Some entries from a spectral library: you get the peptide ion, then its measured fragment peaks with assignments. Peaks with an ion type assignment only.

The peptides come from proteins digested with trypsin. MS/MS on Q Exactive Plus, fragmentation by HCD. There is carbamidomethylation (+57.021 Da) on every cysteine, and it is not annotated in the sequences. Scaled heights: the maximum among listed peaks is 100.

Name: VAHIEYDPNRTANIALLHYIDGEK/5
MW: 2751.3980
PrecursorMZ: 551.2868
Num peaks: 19
209.10 34 AH internal
251.15 42 HI internal
308.17 100 b3
333.18 55 y3
421.26 35 b4
431.21 82 y7++
435.27 48 ALLH internal
448.20 63 y4
487.75 29 y8++
544.29 32 y9++
561.28 48 y5
579.81 44 y10++
642.35 60 y17+++
713.36 42 b6
724.35 89 y6
741.35 59 b13++
828.38 37 b7
861.40 67 y7
974.49 32 y8
Confidence: very strong

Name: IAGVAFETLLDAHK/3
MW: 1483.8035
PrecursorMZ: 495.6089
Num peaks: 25
110.07 39 imm. H
120.08 100 imm. F
129.10 100 y1-H2O
130.09 40 y1-NH3
147.11 53 y1
157.10 25 GV internal
157.13 60 a2
185.13 38 b2
191.12 30 AF-CO internal
199.18 82 LL-CO internal
209.10 14 AH internal
219.11 21 AF internal
227.17 48 LL internal
228.13 46 AGV internal
242.15 18 b3
266.16 13 y2-H2O
284.17 30 y2
299.17 14 AGVA internal
355.20 30 y3
470.23 49 y4
583.32 36 y5
696.40 18 y6
797.45 29 y7
926.49 19 y8
1073.56 13 y9
Confidence: very strong